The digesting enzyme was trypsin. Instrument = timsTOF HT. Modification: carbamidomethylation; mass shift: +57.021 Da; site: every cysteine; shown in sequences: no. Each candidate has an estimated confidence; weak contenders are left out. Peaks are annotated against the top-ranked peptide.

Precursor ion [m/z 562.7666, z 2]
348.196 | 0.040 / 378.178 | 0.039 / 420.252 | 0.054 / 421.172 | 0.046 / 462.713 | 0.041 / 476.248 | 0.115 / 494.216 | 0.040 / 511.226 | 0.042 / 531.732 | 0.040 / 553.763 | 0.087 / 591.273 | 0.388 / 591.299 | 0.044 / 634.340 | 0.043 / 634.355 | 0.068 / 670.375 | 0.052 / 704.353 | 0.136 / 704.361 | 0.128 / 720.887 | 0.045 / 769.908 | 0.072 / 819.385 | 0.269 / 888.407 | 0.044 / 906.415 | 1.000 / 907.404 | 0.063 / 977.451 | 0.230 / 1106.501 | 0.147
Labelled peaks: 476.248: y4 | 591.273: y5 | 704.361: y6 | 819.385: y7 | 906.415: y8 | 977.451: y9 | 421.172: b4 | 888.407: y8-18 | 553.763: prec-18^2
Proposed peptide: FASDLDEATR (99%)
Modified residues: none | Calculated monoisotopic mass: 1123.5146 Da | Share of listed intensity explained: 70% | Backbone bonds with an ion: 6 of 9 | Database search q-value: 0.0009